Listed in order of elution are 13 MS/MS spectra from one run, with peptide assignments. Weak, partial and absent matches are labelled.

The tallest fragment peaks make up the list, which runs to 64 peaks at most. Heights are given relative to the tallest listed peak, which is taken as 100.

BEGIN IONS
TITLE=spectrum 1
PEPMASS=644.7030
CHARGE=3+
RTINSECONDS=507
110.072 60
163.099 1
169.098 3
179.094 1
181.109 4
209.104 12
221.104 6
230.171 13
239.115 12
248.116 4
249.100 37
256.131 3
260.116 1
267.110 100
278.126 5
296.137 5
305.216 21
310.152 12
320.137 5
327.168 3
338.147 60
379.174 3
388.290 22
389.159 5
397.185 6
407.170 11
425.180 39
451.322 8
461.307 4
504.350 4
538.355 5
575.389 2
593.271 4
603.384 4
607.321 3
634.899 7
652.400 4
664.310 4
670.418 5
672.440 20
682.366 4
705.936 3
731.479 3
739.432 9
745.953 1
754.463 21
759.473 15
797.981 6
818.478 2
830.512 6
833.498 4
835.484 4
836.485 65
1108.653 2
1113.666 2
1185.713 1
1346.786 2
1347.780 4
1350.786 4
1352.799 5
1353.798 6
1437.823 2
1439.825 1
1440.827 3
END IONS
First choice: [Acetyl]-SHASPAAK[TMTpro]PSNSK[TMTpro]
Certainty: 99%
Alternative assignments: -
Fragment matches: immonium H 110.07; int. PA 169.10; int. HA-CO 181.11; int. HA 209.10; a2 239.12; b2-H2O 249.10; int. ASP 256.13; b2 267.11; int. HAS-H2O 278.13; int. HAS 296.14; whole tag 305.22; a3 310.15; b3-H2O 320.14; int. ASPA 327.17; b3 338.15; a4 397.19; b4-H2O 407.17; b4 425.18; y1 451.32; int. AK[TMTpro] 504.35; y2 538.36; int. AAK[TMTpro] 575.39; b6 593.27; y6++ 634.90; y3 652.40; b7 664.31; y7++ 670.42; int. PAAK[TMTpro] 672.44; y8++ 705.94; y4 739.43; y9-NH3++ 745.95; y9++ 754.46; y10++ 797.98; y5-H2O 818.48; y11++ 833.50; y5 836.49

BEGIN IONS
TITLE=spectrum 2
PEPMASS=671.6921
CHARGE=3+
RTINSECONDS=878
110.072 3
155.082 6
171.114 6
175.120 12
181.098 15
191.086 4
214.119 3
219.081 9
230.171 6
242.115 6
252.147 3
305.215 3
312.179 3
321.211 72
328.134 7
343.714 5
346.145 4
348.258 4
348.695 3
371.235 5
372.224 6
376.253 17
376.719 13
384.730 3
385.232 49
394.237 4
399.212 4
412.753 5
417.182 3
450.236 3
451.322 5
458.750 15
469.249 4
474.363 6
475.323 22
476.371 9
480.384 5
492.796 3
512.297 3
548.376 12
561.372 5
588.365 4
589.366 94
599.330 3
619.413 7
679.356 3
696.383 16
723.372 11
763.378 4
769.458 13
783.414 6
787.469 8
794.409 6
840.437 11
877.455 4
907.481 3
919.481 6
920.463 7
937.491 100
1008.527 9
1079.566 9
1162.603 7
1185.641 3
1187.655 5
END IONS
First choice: [TMTpro]-AVNPTM[Oxidation]AAPGSPSLSHR
Certainty: 99%
Alternative assignments: -
Fragment matches: immonium H 110.07; int. PG 155.08; y1 175.12; int. M[Oxidation]A-CO 191.09; int. VN 214.12; int. M[Oxidation]A 219.08; int. PGS 242.12; whole tag 305.22; y2 312.18; int. PTM[Oxidation]-H2O 328.13; int. PTM[Oxidation] 346.15; a1 348.26; y6++ 348.70; b1 376.25; y3 399.21; int. PTM[Oxidation]A 417.18; y9++ 469.25; b2 475.32; y4 512.30; a3 561.37; b3 589.37; y5 599.33; y6-NH3 679.36; y6 696.38; b5-H2O 769.46; y7 783.41; b5 787.47; y8 840.44; y9-H2O 919.48; y9-NH3 920.46; y9 937.49; y10 1008.53; y11 1079.57; y12-CH4SO 1162.60

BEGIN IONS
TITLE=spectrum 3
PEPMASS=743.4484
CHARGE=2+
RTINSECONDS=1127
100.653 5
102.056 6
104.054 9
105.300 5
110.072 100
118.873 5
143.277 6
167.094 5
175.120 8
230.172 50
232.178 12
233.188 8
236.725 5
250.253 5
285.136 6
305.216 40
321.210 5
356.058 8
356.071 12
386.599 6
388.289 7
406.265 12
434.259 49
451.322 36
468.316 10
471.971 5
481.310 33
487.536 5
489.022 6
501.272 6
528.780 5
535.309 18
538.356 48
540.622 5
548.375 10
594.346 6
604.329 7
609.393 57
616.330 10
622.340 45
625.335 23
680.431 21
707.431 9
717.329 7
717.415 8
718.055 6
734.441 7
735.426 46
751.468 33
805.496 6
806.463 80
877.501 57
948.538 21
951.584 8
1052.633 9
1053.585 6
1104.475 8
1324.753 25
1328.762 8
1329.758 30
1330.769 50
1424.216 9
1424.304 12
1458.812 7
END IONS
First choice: [TMTpro]-ETSLAAASK[TMTpro]
Certainty: 99%
Alternative assignments: -
Fragment matches: immonium E 102.06; whole tag 305.22; a1 406.27; b1 434.26; y1 451.32; b2 535.31; y2 538.36; a3 594.35; b3-H2O 604.33; y3 609.39; b3 622.34; y4 680.43; a4 707.43; b4-H2O 717.42; prec-H2O++ 734.44; b4 735.43; y5 751.47; b5 806.46; b6 877.50; b7 948.54; y7 951.58; y8 1052.63

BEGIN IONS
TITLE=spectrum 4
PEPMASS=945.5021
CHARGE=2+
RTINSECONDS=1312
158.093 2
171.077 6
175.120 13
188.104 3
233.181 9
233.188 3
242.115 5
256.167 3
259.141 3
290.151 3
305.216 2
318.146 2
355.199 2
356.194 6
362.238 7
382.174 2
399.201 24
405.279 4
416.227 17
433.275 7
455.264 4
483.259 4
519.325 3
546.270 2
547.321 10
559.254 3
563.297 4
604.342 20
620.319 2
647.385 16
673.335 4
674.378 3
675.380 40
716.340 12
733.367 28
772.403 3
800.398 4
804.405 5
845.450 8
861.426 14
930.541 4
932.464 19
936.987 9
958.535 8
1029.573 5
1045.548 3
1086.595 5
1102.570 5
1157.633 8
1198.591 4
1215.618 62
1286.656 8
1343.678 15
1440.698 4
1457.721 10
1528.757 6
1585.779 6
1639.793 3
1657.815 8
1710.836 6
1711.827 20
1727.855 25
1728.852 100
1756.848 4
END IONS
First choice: [TMTpro]-GAGGTFVFRGQFEGR
Certainty: 90%
Alternative assignments: -
Fragment matches: y1-NH3 158.09; y1 175.12; whole tag 305.22; b1 362.24; a2 405.28; b2 433.28; a4 519.33; b4 547.32; prec-NH3++ 936.99; y11 1343.68; y13-NH3 1440.70; y13 1457.72; y14 1528.76

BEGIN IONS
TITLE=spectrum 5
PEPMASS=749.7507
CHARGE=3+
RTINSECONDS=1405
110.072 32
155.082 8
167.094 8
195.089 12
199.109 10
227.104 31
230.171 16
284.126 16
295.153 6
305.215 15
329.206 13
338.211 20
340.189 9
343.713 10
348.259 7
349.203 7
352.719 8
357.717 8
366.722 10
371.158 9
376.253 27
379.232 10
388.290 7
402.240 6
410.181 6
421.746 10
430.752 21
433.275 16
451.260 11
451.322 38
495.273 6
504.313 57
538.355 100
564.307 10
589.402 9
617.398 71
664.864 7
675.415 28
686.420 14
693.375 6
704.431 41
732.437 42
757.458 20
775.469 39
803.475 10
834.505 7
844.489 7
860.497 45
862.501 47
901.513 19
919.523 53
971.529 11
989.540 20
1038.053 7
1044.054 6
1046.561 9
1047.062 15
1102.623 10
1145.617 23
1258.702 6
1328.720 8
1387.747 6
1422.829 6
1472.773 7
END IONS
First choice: [TMTpro]-AGAISASGPELEGAGHSK[TMTpro]
Certainty: 99%
Alternative assignments: -
Fragment matches: immonium H 110.07; int. GP 155.08; int. GH-CO 167.09; int. GH 195.09; int. PE-CO 199.11; int. PE 227.10; int. GPE 284.13; whole tag 305.22; y3-H2O++ 329.21; y3++ 338.21; int. PEL 340.19; a1 348.26; y4-H2O++ 357.72; y4++ 366.72; int. SGPE 371.16; b1 376.25; y5++ 402.24; y6-H2O++ 421.75; y6++ 430.75; b2 433.28; y1 451.32; y7++ 495.27; b3 504.31; y2 538.36; a4 589.40; b4 617.40; y10++ 664.86; y3 675.42; b5-H2O 686.42; y11++ 693.38; b5 704.43; y4 732.44; b6-H2O 757.46; b6 775.47; y5 803.48; a7 834.51; b7-H2O 844.49; y6 860.50; b7 862.50; b8-H2O 901.51; b8 919.52; y7-H2O 971.53; y7 989.54; y8 1102.62; b10 1145.62; b11 1258.70; y10 1328.72; b12 1387.75; y12 1472.77

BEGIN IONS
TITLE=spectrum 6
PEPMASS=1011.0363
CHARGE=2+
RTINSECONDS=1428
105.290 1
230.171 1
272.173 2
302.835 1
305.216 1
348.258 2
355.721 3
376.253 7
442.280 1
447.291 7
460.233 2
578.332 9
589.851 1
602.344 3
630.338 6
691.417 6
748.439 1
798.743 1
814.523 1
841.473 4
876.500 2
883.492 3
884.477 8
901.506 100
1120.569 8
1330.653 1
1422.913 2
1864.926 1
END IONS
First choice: [TMTpro]-AAMLGQEDPPQHGLPR
Certainty: 99%
Alternative assignments: -
Fragment matches: y2 272.17; whole tag 305.22; a1 348.26; b1 376.25; y4 442.28; b2 447.29; int. PPQH 460.23; b3 578.33; int. PPQHGL 630.34; b4 691.42; b5 748.44; b6 876.50; y8-NH3 884.48; y8 901.51; b8 1120.57; y12 1330.65

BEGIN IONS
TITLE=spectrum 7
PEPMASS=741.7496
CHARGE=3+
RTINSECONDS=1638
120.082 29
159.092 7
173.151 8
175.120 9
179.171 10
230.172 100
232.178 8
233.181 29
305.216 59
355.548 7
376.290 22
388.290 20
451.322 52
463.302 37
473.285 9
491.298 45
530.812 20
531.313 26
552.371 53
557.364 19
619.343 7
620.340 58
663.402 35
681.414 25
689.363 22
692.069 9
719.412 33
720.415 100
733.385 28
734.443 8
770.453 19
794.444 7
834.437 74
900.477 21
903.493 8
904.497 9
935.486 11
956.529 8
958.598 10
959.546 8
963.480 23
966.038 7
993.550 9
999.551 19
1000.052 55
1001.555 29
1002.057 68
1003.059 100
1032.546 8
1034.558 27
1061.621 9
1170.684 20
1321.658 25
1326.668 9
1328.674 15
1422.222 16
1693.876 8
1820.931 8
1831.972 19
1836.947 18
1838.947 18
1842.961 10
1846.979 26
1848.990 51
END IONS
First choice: [TMTpro]-WEVDEM[Oxidation]K[TMTpro]ETK[TMTpro]
Certainty: 99%
Alternative assignments: -
Fragment matches: immonium W 159.09; whole tag 305.22; y1 451.32; a1 463.30; b1 491.30; y2 552.37; y4++ 557.36; b2 620.34; y3-H2O 663.40; y3 681.41; b3 719.41; prec-CH4SO+++ 720.42; b4 834.44; a5 935.49; b5 963.48

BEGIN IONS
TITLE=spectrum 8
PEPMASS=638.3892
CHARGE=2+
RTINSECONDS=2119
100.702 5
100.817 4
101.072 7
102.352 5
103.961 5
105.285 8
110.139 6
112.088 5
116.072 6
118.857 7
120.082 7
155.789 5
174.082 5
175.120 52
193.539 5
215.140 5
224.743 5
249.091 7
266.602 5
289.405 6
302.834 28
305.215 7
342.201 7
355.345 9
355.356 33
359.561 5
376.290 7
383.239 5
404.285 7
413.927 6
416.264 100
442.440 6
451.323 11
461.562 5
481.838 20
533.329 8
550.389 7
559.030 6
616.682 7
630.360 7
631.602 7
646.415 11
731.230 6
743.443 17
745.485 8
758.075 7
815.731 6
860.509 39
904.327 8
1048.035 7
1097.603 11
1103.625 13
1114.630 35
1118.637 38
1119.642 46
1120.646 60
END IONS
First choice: [TMTpro]-VELVDIQR
Certainty: 98%
Alternative assignments: -
Fragment matches: immonium Q 101.07; immonium R-NH3 112.09; y1 175.12; whole tag 305.22; int. ELV 342.20; a1 376.29; b1 404.29; y3 416.26; b2 533.33; y5 630.36; b3 646.42; y6 743.44; b4 745.49; b5 860.51

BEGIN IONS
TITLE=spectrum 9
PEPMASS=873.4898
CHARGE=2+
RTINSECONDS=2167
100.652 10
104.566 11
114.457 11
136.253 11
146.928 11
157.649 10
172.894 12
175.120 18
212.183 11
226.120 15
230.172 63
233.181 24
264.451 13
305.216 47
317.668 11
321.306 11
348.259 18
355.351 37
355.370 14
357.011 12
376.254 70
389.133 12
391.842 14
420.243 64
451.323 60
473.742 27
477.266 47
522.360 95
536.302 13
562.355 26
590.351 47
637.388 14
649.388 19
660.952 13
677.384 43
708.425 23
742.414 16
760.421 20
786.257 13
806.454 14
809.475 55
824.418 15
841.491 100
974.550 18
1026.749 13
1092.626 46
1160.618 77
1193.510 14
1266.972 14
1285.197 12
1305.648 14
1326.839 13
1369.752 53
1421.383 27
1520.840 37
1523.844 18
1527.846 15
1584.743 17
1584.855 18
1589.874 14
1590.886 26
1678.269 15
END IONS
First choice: [TMTpro]-DGISM[Oxidation]LTADAK[TMTpro]
Certainty: 99%
Alternative assignments: -
Fragment matches: whole tag 305.22; b1 420.24; y1 451.32; b2 477.27; y2 522.36; a3 562.36; b3 590.35; y3 637.39; a4 649.39; b4 677.38; y4 708.43; b5-CH4SO 760.42; y5 809.48; b5 824.42; prec-CH4SO++ 841.49; b7-CH4SO 974.55; y8-CH4SO 1092.63; b9-CH4SO 1160.62

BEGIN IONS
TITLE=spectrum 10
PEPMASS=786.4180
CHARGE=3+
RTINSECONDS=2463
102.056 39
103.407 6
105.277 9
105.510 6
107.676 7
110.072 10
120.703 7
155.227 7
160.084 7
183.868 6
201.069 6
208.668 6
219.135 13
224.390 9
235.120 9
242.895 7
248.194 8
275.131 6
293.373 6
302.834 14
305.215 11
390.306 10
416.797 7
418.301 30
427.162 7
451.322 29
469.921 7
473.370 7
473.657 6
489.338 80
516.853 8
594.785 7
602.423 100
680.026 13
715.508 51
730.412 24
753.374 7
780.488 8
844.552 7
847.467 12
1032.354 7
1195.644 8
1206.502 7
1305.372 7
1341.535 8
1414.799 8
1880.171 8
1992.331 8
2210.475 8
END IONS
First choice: [TMTpro]-IALLEEENSRPHTNETSL
Certainty: 90%
Alternative assignments: -
Fragment matches: immonium E 102.06; immonium H 110.07; y2 219.14; int. PH 235.12; whole tag 305.22; a1 390.31; b1 418.30; b2 489.34; b3 602.42; b4 715.51; b10++ 730.41; b5 844.55; b12++ 847.47

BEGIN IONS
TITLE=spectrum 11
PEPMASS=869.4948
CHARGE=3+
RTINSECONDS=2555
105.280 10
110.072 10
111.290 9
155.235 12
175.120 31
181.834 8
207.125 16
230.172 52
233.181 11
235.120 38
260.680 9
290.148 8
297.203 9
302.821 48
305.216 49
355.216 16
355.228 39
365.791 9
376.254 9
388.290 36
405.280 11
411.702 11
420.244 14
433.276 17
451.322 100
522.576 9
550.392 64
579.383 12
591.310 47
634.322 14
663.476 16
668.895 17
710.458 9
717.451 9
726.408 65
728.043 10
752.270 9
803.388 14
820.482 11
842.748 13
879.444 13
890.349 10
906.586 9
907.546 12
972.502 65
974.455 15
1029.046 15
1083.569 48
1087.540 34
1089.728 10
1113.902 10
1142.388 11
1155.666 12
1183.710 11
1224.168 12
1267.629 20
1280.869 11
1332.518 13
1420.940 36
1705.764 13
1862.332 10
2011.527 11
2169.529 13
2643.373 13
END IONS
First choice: [TMTpro]-QK[TMTpro]PSSAEDFTEDIVK[TMTpro]
Certainty: 99%
Alternative assignments: -
Fragment matches: whole tag 305.22; a1 405.28; b1 433.28; y1 451.32; y2 550.39; y3 663.48; b7++ 668.90; b8++ 726.41; y5 907.55; b12++ 972.50; b13++ 1029.05; y7 1155.67

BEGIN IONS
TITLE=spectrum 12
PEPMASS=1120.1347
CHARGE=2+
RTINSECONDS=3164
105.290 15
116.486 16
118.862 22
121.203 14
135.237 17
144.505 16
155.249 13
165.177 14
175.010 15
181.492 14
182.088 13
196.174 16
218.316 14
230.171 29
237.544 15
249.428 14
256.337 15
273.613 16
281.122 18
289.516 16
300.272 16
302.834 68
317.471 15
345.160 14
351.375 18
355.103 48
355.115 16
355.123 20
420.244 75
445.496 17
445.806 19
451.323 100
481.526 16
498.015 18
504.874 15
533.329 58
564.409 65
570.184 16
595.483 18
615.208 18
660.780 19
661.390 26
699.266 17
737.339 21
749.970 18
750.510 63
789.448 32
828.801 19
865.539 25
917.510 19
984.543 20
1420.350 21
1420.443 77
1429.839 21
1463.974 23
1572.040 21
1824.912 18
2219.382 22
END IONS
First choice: [TMTpro]-DLQQQSEQLDSVLK[TMTpro]
Certainty: 99%
Alternative assignments: -
Fragment matches: b1 420.24; y1 451.32; b2 533.33; y2 564.41; b3 661.39; y4 750.51; b4 789.45; y5 865.54; b5 917.51

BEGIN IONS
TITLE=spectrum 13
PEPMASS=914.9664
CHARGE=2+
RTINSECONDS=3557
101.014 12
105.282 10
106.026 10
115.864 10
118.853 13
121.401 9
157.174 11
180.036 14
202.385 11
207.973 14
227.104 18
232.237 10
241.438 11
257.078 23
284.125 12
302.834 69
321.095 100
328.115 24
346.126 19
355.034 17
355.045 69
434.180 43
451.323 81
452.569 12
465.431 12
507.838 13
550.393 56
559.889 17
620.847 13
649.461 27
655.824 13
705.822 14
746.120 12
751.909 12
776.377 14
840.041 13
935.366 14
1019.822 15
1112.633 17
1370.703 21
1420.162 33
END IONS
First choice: [Acetyl]-MM[Oxidation]LGPEGGEGYVVK[TMTpro]
Certainty: 65%
Alternative assignments: [Acetyl]-M[Oxidation]MLGPEGGEGYVVK[TMTpro] (25%)
The site of the modification is ambiguous.
Fragment matches, assuming the first: int. GPE 284.13; b2 321.10; b3 434.18; y1 451.32; y2 550.39; y3 649.46; y8 1112.63

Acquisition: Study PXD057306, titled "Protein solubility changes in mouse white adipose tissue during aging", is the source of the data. Material from Mus musculus was analysed. The study examines how protein solubility (the insoluble proteome) changes in mouse white adipose tissue with aging. Soluble and insoluble tissue fractions were labeled with 18-plex TMT, pooled into one mix, and analyzed as a series of basic pH reverse phase fractions. Tissue fractions run on short SDS gels, in-gel trypsin digestion, 18-plex TMT labeling, pooling, basic pH reverse phase fractionation; nano C18 90 min gradient, Q Exactive HF data-dependent HCD MS/MS. Conditions of this sample: run type: fraction series; material: white adipose tissue; fraction: basic pH reverse phase fraction 26. Proteolytic enzyme: trypsin. Fragment spectra were generated by HCD and measured on Q Exactive HF.